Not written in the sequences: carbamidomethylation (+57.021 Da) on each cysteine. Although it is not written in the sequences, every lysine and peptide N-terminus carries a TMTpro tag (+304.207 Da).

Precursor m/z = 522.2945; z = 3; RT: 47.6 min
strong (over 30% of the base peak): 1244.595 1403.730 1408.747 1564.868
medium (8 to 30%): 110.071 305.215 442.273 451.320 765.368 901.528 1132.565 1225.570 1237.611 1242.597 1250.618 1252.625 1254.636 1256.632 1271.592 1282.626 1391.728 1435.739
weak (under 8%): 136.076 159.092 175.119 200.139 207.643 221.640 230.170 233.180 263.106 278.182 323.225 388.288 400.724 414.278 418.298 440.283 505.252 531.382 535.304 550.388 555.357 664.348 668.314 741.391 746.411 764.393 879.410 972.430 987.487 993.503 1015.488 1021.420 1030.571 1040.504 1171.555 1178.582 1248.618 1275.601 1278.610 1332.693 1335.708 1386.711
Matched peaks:
  451.320 y1 +K
  550.388 y2 +V
  901.528 y5 +ISE[Cation:Na]
  1030.571 y6 +E
  535.304 b2 +TE
  664.348 b3 +E
  1015.488 b6 +ISE[Cation:Na]
  987.487 a6
  1564.868 parent
  305.215 intact tag
Match: TEEISEVK with a sodium ion in place of a proton (+21.982 Da); the site is not settled
Conf.: 0.30
Close rivals: none close
Observed mass: 1563.862 Da

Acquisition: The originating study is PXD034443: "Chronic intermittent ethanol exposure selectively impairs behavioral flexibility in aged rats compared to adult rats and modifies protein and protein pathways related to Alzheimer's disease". Biological source: Rattus norvegicus. Sample details: material: hippocampus; time: young adult (8 weeks old at start); tmt mix: ethanol gavage and water gavage rats; fraction: 14. Enzymatic digestion was performed using trypsin. Run on Q Exactive HF.